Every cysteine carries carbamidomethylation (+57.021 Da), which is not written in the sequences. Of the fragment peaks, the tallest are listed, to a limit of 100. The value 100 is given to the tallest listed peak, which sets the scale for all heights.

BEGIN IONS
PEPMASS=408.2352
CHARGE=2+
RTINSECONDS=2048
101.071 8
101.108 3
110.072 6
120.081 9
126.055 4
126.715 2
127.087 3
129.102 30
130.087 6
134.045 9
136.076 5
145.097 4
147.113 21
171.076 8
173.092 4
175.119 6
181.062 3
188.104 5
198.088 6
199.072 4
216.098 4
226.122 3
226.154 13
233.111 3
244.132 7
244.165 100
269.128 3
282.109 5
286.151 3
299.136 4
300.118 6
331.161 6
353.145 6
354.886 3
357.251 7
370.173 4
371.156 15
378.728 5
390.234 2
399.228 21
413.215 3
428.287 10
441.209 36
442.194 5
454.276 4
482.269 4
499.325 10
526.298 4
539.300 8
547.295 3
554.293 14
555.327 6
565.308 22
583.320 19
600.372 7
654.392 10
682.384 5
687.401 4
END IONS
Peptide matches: {"QSTAAIPK": "very strong"}
Molecular formula: C35H62N10O12; Explained intensity: 68%; Cleavages seen: 7 of 7; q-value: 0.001; Precursor neutral mass: 814.456 Da; Specificity: one end was not made by the enzyme; Residues whose order the peaks leave open: none
Peaks accounted for:
y2 244.17
b5-H2O 441.21
y1-H2O 129.10
precursor-H2O++ 399.23
y1 147.11
b4-NH3 371.16
b6-H2O 554.29
y2-H2O 226.15
y5 499.33
y4 428.29
a1 101.07
y6 600.37
y3 357.25
TAA internal 244.13
STAA internal 331.16
b2-H2O 198.09
b3-NH3 300.12
y1-NH3 130.09
b5-NH3 442.19
a2 188.10
b4-H2O 370.17
TA-CO internal 145.10
TA internal 173.09
b2-NH3 199.07
y7 687.40
b3-H2O 299.14
b2 216.10
immonium K 101.11

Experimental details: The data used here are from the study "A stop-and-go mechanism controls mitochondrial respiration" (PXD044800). Organism(s): Saccharomyces cerevisiae. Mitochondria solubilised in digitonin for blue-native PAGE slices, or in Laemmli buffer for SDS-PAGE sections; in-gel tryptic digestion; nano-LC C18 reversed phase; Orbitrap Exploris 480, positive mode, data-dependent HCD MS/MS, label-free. Conditions of this sample: material: mitochondria. enzyme=trypsin. The experiment used Orbitrap Exploris 480 as its mass spectrometer.